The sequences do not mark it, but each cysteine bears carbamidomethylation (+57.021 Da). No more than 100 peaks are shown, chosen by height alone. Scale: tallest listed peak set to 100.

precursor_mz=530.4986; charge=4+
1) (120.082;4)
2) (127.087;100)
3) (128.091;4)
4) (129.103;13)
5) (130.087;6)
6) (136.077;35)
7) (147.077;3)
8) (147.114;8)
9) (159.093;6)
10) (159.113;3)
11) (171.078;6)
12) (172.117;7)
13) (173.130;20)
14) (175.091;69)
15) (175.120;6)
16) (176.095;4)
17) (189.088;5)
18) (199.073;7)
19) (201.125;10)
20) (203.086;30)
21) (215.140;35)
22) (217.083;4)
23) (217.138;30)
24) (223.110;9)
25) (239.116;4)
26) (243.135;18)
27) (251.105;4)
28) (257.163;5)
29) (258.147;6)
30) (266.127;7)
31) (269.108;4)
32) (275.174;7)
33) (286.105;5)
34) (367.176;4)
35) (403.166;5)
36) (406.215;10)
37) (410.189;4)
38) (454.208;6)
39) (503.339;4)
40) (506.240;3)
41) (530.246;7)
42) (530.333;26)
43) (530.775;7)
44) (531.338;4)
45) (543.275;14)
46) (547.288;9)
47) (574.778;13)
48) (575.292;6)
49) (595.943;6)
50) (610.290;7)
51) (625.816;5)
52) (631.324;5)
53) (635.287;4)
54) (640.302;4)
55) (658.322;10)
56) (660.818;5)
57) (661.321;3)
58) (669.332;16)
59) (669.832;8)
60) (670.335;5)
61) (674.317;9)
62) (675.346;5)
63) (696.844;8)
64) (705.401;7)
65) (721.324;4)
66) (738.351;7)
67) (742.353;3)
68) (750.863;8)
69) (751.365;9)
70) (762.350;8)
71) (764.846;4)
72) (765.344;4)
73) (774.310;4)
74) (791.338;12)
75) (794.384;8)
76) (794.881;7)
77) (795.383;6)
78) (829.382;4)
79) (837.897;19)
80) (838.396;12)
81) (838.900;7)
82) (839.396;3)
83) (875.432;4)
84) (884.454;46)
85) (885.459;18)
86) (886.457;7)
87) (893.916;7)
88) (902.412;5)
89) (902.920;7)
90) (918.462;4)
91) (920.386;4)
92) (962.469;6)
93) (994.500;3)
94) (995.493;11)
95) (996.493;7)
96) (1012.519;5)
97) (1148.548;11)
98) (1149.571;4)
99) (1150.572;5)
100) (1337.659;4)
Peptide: AMIESSYSTHQPLMHMQK
Estimated confidence: 0.99
Chemical formula: C90H143N25O28S3 | Calculated mass: 2117.9697 Da | Mass error: -2.1 ppm | Intensity explained: 49% | Protein: Cytokine-like nuclear factor N-PAC (LOC113502935, A0A7E5WIG1) | Position in protein: 463-480 | Taxon: Trichoplusia ni | Precursor neutral mass: 2117.965 Da | Residues whose order the peaks leave open: A1-M2, P12-L13
Peak identities:
* 129.103 = y1-H2O
* 130.087 = y1-NH3
* 136.077 = imm Y
* 147.114 = y1
* 175.091 = a2
* 176.095 = a2 isotope
* 203.086 = b2
* 257.163 = y2-H2O
* 258.147 = y2-NH3
* 275.174 = y2
* 367.176 = THQ internal
* 406.215 = y3
* 454.208 = STHQ internal
* 543.275 = y4
* 575.292 = y9^2
* 610.290 = PLMHM internal
* 625.816 = y10^2
* 660.818 = y11-NH3^2
* 661.321 = y11-NH3^2 isotope
* 669.332 = y11^2
* 669.832 = y11^2 isotope
* 670.335 = y11^2 2nd isotope
* 674.317 = y5
* 738.351 = PLMHMQ internal
* 742.353 = y12-NH3^2
* 750.863 = y12^2
* 751.365 = y12^2 isotope
* 794.384 = y13^2
* 794.881 = y13^2 isotope
* 795.383 = y13^2 2nd isotope
* 829.382 = y14-NH3^2
* 837.897 = y14^2
* 838.396 = y14^2 isotope
* 838.900 = y14^2 2nd isotope
* 839.396 = y14^2 3rd isotope
* 884.454 = y7
* 885.459 = y7 isotope
* 886.457 = y7 2nd isotope
* 902.412 = y15^2
* 902.920 = y15^2 isotope
* 995.493 = y8-NH3
* 996.493 = y8-NH3 isotope
* 1012.519 = y8
* 1149.571 = y9
* 1150.572 = y9 isotope
* 1337.659 = y11

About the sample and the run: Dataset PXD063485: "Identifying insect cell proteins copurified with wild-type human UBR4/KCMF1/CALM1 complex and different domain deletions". Sampled organism(s): Trichoplusia ni. Sample details: strain: High Five cells; material: purified recombinant human UBR4/KCMF1/CALM1 complex with copurified insect proteins; extract: HisTrap affinity and size-exclusion purification. Enzyme: trypsin. Spectra from Orbitrap Exploris 480, fragmentation method HCD.